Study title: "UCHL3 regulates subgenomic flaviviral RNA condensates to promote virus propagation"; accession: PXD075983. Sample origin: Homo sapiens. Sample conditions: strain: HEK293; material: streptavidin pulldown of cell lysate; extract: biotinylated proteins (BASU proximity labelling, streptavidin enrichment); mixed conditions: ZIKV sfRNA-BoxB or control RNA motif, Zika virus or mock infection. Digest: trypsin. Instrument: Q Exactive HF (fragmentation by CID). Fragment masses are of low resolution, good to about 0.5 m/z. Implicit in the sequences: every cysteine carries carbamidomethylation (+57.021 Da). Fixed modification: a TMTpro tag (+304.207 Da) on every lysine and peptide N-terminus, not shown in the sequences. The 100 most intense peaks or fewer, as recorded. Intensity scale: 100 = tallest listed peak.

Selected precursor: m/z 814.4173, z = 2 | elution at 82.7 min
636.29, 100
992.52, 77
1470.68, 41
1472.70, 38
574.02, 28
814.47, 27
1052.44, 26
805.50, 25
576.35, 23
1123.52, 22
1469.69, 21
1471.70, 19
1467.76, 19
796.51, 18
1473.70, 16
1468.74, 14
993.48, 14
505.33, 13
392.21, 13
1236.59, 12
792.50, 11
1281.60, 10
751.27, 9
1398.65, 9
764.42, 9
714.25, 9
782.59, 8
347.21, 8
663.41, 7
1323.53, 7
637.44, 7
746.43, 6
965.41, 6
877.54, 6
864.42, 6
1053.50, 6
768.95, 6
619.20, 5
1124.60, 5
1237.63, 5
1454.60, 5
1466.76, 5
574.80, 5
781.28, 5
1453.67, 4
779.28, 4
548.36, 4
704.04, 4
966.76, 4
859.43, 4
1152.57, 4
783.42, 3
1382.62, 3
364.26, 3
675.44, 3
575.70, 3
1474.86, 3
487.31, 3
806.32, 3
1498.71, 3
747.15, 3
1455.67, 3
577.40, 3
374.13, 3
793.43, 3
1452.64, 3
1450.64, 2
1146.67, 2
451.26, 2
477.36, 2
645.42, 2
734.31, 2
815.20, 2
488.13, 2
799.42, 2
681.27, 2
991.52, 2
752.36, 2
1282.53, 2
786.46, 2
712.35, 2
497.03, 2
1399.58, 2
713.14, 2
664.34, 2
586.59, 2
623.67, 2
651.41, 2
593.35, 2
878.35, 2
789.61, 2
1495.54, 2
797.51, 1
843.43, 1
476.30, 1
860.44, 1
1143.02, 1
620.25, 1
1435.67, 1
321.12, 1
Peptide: SLASTLDCETAR (prob. 99%)
PTMs: only the fixed ones; Elemental formula: C60[13C]7H115N17[15N]2O25S; Precursor error: -0.4 ppm; Cleavages seen: 11 of 11; Observed mass: 1626.820 Da
Peak assignments: [(347.21, "y3"), (364.26, "a1"), (392.21, "b1"), (477.36, "a2"), (487.31, "b2-H2O"), (505.33, "b2"), (548.36, "a3"), (576.35, "b3"), (577.40, "b3 13C"), (619.20, "y5-NH3"), (620.25, "y5-NH3 13C"), (636.29, "y5"), (637.44, "y5 13C"), (645.42, "b4-H2O"), (663.41, "b4"), (664.34, "b4 13C"), (734.31, "y6-NH3"), (746.43, "b5-H2O"), (751.27, "y6"), (752.36, "y6 13C"), (764.42, "b5"), (805.50, "precursor-H2O++"), (859.43, "b6-H2O"), (860.44, "b6-H2O 13C"), (864.42, "y7"), (877.54, "b6"), (878.35, "b6 13C"), (965.41, "y8"), (992.52, "b7"), (993.48, "b7 13C"), (1052.44, "y9"), (1053.50, "y9 13C"), (1123.52, "y10"), (1152.57, "b8"), (1236.59, "y11"), (1237.63, "y11 13C"), (1281.60, "b9"), (1282.53, "b9 13C"), (1382.62, "b10"), (1435.67, "b11-H2O"), (1453.67, "b11"), (1454.60, "b11 13C")]